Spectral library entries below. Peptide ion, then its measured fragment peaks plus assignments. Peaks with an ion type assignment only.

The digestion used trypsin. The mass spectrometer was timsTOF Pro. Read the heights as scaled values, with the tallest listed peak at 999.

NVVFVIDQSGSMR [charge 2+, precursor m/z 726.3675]
<pre>
(214.1167,105) [b2]
(313.1849,254) [b3]
(346.2078,61) [internal VVF]
(393.1855,37) [y3]
(460.2506,136) [b4]
(537.2430,114) [y5]
(559.3202,180) [b5]
(570.2769,180) [y10^2]
(665.2986,470) [y6]
(780.3259,606) [y7]
(893.4091,874) [y8]
(992.4785,814) [y9]
(1139.5477,999) [y10]
(1238.6157,459) [y11]
(1451.7218,272) [parent]
</pre>
Posterior probability: 0.99

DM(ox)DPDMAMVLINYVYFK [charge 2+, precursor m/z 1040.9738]
<pre>
(294.1807,44) [y2]
(378.0941,80) [b3]
(457.2411,150) [y3]
(556.3107,66) [y4]
(590.1735,97) [b5]
(645.2695,33) [internal PDMAMV]
(719.3741,79) [y5]
(721.2125,207) [b6]
(774.2419,34) [b7-H2O]
(792.2489,315) [b7]
(833.4138,269) [y6]
(923.2880,145) [b8]
(946.4990,183) [y7]
(1022.3578,226) [b9]
(1059.5818,313) [y8]
(1135.4410,97) [b10]
(1158.6495,176) [y9]
(1248.5256,80) [b11]
(1360.7266,124) [y11]
(1624.6893,33) [b14]
(1703.8440,281) [y14]
(1818.8748,108) [y15]
(2080.9331,999) [parent]
</pre>
Posterior probability: 0.99

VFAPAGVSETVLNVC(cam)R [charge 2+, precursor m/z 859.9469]
<pre>
(318.1784,53) [b3]
(335.1468,26) [y2]
(434.2211,26) [y3]
(541.2579,21) [internal PAGVSE]
(543.2890,57) [b6]
(548.2601,21) [y4]
(614.3655,26) [a7]
(642.3583,70) [b7]
(661.3359,63) [y5]
(760.4099,35) [y6]
(990.4991,77) [y8]
(1059.5176,26) [y9-H2O]
(1077.5267,210) [y9]
(1176.5941,30) [y10]
(1233.6180,101) [y11]
(1304.6542,30) [y12]
(1383.6904,90) [y13-H2O]
(1401.7090,999) [y13]
(1472.7489,378) [y14]
</pre>
Posterior probability: 0.99